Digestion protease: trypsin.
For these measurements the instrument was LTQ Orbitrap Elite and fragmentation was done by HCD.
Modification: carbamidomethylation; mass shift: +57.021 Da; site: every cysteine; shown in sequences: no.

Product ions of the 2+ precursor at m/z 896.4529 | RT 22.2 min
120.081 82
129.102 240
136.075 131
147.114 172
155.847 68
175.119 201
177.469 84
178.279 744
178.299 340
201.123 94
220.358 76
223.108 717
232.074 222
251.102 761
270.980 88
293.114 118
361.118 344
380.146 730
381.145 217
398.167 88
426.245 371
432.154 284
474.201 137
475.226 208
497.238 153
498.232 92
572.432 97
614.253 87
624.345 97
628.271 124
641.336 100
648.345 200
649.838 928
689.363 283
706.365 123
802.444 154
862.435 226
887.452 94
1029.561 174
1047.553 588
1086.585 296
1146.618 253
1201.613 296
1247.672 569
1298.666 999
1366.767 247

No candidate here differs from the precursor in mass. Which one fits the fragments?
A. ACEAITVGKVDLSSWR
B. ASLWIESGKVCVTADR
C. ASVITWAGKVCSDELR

Which one? A, ACEAITVGKVDLSSWR. Matched b and y ions per candidate: 10 for A, 1 for B and 1 for C.

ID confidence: 98%
Peak identities:
y9 1047.553
y11 1247.672
b3 361.118
b4 432.154
y10 1146.618
y7 862.435
b2 232.074
y1 175.119
y5 648.345
y9-H2O 1029.561
internal CEAI 474.201
b6-H2O 628.271
y11++ 624.345
precursor-H2O++ 887.452